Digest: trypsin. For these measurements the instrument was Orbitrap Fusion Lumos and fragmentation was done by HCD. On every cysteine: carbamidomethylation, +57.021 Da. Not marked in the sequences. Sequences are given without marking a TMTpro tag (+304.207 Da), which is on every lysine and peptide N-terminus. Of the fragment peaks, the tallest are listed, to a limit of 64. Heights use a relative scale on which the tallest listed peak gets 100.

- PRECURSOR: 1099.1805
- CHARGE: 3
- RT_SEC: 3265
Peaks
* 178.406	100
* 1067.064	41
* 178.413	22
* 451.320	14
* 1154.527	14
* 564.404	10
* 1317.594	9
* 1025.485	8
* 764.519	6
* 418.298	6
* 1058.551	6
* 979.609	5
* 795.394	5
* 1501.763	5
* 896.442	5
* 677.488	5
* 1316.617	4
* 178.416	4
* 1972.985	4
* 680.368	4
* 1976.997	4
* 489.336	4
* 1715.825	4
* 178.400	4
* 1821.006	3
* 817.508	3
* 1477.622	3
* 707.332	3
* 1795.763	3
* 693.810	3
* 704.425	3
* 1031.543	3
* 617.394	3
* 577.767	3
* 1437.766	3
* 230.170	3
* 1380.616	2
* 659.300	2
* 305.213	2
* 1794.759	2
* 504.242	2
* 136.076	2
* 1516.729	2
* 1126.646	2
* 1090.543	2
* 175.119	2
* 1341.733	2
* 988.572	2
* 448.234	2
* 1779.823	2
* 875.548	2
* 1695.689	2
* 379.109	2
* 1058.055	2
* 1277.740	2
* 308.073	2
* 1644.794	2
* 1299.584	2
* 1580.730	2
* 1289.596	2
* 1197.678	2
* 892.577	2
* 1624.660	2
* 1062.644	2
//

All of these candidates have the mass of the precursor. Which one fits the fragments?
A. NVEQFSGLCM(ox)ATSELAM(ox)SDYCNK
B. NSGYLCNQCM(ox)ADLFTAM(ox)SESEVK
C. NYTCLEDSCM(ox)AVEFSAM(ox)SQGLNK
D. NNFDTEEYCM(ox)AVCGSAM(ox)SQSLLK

Answer: D
Matching the b and y ions to the spectrum gives 1 for A, 1 for B, 1 for C and 20 for D.

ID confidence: confident
Ion assignments:
136.076	Imm-Y
305.213	intact tag
379.109	CM(ox)A internal
451.320	y1
564.404	y2
677.488	y3
680.368	b3
764.519	y4
795.394	b4
875.548	y5-NH3
892.577	y5
896.442	b5
979.609	y6
1025.485	b6
1062.644	y7-CH4SO
1126.646	y7
1154.527	b7
1197.678	y8
1277.740	y10-CH4SO
1289.596	a8
1299.584	b8-H2O
1317.594	b8
1341.733	y10
1437.766	y11-CH4SO
1477.622	b9
1501.763	y11
1624.660	b10
1695.689	b11
1794.759	b12
1795.763	b12+i